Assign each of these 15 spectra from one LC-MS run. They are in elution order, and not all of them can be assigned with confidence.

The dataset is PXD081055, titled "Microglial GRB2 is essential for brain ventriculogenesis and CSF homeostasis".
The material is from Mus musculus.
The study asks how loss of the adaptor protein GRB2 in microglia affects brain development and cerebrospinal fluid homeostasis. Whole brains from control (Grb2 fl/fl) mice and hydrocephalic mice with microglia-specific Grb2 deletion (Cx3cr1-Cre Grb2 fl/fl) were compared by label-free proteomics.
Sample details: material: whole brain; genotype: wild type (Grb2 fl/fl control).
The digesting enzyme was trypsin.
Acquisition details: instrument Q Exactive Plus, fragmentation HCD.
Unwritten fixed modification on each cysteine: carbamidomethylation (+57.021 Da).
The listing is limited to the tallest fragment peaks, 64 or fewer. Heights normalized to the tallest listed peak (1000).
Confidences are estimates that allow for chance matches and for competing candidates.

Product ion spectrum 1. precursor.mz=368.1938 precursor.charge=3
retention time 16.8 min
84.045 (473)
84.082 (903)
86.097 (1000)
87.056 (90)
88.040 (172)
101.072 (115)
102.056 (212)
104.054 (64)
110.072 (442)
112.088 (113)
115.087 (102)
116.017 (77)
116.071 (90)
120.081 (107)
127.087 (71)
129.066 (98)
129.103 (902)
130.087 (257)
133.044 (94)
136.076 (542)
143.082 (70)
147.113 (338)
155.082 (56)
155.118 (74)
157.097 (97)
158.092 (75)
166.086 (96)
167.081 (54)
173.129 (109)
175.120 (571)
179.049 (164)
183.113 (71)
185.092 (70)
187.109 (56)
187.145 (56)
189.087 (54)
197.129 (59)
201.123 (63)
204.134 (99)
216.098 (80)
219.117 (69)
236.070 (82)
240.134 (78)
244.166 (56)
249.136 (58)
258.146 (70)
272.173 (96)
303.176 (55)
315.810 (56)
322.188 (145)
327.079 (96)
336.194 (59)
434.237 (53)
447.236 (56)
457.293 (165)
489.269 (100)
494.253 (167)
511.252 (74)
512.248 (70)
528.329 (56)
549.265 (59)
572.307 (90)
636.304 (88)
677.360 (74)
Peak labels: no ion series assigned
Peptide candidates: unknown

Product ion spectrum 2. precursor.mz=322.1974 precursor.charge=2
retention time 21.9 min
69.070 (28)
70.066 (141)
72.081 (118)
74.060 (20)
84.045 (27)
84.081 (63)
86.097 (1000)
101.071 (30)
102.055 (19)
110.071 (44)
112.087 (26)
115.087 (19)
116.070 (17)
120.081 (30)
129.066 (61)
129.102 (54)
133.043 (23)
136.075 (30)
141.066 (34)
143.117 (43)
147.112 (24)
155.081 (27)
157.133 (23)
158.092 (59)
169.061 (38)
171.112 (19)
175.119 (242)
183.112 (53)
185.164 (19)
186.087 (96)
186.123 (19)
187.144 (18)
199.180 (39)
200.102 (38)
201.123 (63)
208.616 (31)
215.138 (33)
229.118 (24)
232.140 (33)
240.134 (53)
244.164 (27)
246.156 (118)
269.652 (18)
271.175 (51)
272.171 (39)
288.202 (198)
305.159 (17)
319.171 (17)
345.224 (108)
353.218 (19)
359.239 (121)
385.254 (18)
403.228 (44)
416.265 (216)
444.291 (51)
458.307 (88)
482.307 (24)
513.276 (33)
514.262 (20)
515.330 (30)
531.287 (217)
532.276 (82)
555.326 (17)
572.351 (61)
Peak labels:
y1 +R	175.119
y2 +G	232.140
y3 +L	345.224
y4 +V	444.291
y5 +A	515.330
y6 +G	572.351
b2 +AG	129.066
b3 +A	200.102
y1-NH3	158.092
y6-NH3	555.326
a2	101.071
AV-CO internal	143.117
AV internal	171.112
Imm-V	72.081
Imm-L/I	86.097
Imm-R-NH3	112.087
Peptide candidates:
- AGAVLGR (confidence 95%)
PTMs: none | Chemical formula: C27H50N10O8 | Intensity explained: 44%

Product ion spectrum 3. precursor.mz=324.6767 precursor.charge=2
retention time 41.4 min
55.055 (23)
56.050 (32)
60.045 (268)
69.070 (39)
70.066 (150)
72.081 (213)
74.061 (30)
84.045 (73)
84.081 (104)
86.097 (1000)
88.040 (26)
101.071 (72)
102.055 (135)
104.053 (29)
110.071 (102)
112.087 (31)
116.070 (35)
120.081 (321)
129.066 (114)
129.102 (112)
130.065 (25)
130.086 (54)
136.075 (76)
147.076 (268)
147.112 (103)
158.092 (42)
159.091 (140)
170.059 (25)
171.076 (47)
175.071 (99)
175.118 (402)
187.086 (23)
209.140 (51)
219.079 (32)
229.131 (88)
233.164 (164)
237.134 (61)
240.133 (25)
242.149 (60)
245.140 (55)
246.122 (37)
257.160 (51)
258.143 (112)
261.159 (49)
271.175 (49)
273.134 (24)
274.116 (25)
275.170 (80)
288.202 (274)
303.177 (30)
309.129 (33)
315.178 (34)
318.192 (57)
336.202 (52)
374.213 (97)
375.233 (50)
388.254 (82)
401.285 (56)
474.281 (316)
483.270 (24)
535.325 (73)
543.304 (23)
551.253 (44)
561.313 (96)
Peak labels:
y1 +K	147.112
y5	474.281
y6 +S	561.313
b2 +SS	175.071
y1-H2O	129.102
y1-NH3	130.086
y5-NH3++	229.131
y6-H2O	543.304
a1	60.045
a2	147.076
Imm-K-NH3	84.081
Imm-R-NH3	112.087
Peptide candidates:
- SSGGRGK (confidence 30%)

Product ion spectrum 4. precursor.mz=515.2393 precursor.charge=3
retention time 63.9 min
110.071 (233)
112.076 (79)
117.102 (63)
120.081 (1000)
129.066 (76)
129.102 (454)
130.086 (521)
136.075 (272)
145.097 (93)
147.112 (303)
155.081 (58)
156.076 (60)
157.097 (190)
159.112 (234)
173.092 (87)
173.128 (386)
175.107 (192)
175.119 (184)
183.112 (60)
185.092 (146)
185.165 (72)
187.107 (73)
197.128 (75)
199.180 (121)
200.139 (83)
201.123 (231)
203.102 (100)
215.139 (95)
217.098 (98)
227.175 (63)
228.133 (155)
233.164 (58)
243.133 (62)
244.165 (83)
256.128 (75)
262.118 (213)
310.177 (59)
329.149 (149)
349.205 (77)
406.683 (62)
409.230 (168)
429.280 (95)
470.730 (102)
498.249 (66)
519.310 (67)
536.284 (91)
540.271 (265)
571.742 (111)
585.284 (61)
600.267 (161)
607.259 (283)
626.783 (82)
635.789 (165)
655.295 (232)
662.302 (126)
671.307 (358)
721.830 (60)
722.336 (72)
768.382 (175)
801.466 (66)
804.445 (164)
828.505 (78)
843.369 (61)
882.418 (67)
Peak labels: no ion series assigned
Peptide candidates: unassigned

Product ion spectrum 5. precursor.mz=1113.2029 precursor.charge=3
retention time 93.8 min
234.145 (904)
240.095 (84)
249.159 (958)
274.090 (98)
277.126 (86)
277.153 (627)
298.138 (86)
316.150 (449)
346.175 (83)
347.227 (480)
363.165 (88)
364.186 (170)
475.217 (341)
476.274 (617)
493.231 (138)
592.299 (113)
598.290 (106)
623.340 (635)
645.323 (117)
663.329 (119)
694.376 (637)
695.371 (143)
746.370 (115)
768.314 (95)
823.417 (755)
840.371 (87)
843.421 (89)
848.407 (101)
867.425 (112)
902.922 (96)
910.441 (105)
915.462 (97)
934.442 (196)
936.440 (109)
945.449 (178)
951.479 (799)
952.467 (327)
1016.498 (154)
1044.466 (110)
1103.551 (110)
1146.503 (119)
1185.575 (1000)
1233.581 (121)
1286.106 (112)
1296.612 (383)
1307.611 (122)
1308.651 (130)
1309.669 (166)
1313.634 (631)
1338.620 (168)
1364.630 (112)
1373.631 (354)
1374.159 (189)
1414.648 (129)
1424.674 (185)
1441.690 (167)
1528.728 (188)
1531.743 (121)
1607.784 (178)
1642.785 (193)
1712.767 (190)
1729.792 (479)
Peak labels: no ion series assigned
Peptide candidates: unknown

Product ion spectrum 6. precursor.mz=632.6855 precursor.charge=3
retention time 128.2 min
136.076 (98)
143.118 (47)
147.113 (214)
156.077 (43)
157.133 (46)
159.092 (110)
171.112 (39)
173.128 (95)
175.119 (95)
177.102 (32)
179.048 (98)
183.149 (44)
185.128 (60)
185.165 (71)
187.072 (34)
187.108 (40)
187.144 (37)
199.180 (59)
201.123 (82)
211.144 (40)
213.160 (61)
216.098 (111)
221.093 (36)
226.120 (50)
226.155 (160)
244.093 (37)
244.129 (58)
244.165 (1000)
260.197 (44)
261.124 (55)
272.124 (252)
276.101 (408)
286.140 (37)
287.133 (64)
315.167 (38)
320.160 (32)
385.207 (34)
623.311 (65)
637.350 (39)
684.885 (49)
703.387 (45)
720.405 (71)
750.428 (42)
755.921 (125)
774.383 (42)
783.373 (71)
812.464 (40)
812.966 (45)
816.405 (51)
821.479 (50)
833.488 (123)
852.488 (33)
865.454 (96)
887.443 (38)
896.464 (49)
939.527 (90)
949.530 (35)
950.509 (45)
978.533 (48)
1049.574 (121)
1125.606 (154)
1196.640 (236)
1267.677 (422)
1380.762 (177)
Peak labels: no ion series assigned
Peptide candidates: not identified

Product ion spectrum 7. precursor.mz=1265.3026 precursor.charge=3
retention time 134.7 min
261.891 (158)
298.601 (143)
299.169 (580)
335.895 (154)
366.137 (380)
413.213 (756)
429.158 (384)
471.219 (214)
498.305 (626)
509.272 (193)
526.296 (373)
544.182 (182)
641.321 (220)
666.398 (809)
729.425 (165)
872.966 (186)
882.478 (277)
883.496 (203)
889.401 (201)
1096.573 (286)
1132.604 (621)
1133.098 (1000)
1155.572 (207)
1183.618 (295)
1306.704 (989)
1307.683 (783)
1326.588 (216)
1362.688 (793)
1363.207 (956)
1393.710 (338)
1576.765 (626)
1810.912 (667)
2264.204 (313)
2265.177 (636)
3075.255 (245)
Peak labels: no ion series assigned
Peptide candidates: no peptide assigned

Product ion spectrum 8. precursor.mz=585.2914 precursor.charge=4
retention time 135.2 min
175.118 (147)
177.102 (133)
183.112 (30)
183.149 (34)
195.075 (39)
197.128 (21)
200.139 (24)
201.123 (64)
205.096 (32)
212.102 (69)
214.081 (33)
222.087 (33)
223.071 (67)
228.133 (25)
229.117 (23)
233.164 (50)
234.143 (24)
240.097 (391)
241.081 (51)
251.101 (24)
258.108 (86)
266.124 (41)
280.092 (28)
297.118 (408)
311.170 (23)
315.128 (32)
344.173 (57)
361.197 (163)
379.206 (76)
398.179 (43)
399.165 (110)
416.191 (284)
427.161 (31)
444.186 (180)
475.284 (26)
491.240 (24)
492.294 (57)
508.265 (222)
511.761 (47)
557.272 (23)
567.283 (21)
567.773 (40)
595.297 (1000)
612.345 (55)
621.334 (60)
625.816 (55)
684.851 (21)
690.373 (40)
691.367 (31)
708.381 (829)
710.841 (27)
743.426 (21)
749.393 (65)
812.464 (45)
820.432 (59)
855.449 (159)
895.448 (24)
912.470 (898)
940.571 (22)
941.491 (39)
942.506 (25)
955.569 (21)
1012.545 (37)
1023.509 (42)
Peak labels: no ion series assigned
Peptide candidates: no peptide assigned

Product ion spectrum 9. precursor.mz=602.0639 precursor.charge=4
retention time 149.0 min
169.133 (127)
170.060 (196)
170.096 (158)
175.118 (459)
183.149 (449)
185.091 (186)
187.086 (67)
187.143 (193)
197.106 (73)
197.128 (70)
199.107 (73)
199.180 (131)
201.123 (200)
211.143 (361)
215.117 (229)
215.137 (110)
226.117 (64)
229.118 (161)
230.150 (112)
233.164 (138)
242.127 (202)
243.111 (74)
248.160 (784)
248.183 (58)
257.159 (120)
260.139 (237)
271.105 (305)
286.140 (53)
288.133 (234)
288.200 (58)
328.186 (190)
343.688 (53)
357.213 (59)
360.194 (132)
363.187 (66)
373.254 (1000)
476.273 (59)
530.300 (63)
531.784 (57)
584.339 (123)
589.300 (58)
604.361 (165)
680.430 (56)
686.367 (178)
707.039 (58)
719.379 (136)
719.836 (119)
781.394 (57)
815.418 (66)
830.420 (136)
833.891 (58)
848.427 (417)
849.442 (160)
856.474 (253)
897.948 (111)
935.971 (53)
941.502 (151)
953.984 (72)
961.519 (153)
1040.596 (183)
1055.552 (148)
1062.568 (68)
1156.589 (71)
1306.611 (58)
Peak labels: no ion series assigned
Peptide candidates: unknown

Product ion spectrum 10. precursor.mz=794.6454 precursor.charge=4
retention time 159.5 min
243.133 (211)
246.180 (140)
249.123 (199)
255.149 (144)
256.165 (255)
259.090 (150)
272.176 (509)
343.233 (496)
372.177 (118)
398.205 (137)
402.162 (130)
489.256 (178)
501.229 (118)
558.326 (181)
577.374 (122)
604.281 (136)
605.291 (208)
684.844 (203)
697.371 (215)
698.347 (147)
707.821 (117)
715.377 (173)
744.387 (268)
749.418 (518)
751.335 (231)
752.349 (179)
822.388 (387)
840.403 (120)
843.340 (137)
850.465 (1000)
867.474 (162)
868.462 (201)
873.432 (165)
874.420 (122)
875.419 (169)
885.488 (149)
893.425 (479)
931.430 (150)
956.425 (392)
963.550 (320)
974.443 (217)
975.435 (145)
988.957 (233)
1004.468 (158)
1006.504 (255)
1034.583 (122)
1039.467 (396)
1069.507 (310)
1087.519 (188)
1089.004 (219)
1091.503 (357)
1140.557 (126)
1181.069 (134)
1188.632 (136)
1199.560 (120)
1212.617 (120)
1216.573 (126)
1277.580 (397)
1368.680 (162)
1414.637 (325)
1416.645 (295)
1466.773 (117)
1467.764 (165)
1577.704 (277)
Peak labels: no ion series assigned
Peptide candidates: no confident match

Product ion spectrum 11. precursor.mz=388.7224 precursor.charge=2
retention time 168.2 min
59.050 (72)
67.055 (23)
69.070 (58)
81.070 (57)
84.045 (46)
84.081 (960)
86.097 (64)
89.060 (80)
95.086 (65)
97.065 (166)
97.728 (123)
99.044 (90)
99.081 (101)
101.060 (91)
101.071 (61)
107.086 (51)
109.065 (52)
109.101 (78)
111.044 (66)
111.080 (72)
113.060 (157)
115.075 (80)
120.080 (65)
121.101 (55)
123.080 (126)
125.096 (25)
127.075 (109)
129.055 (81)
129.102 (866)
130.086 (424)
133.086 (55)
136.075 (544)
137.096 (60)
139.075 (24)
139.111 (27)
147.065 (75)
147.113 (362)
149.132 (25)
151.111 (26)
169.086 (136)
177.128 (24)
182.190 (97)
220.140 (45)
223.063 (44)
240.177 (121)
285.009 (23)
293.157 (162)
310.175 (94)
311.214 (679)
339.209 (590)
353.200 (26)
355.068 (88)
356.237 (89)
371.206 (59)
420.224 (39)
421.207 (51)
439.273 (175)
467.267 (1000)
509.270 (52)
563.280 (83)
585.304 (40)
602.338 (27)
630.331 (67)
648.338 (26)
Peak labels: no ion series assigned
Peptide candidates: no peptide assigned

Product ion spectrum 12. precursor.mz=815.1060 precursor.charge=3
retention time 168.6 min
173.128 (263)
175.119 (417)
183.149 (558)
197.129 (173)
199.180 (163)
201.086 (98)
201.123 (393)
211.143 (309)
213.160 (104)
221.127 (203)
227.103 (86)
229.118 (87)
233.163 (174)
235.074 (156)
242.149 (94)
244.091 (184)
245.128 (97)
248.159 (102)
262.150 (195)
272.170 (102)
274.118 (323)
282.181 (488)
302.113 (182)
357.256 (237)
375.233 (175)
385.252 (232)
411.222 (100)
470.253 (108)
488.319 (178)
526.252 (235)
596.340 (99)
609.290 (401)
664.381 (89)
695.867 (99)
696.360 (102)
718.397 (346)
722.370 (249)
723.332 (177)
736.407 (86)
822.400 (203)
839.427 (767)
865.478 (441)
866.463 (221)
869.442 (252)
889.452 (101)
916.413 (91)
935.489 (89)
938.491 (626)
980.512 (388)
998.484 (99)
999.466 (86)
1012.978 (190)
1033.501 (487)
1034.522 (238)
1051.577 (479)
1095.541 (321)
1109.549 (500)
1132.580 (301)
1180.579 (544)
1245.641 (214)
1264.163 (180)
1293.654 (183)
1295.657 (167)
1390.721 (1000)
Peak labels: no ion series assigned
Peptide candidates: no peptide assigned

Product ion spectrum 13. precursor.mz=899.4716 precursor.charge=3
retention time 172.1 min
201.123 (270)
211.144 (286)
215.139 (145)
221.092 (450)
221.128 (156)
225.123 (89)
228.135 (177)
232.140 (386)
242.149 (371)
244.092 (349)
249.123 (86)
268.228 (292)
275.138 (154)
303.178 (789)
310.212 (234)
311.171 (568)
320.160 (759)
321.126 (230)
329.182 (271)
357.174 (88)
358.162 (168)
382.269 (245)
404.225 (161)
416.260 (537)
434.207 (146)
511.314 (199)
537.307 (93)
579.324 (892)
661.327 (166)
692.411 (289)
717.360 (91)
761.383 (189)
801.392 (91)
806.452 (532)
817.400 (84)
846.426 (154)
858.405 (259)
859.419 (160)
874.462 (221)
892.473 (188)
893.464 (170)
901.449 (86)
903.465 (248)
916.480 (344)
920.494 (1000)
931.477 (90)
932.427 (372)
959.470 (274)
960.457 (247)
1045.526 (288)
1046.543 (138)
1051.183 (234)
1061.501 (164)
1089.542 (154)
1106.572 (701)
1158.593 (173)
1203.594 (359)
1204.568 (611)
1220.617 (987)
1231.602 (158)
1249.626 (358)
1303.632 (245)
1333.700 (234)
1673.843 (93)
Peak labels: no ion series assigned
Peptide candidates: none found

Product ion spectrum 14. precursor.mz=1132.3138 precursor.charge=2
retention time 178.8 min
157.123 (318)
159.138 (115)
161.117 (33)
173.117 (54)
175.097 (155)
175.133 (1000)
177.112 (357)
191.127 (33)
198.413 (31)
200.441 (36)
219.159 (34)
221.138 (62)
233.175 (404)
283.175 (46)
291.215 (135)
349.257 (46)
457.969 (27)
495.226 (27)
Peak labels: no ion series assigned
Peptide candidates: none found

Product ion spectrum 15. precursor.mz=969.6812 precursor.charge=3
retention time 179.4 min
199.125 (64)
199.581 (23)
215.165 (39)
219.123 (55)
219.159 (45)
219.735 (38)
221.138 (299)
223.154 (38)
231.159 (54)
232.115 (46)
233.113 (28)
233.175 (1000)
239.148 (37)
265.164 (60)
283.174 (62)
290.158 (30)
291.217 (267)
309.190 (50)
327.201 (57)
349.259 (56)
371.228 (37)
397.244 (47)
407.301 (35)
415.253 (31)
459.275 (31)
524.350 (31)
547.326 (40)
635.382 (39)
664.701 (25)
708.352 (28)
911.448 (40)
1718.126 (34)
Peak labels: no ion series assigned
Peptide candidates: unknown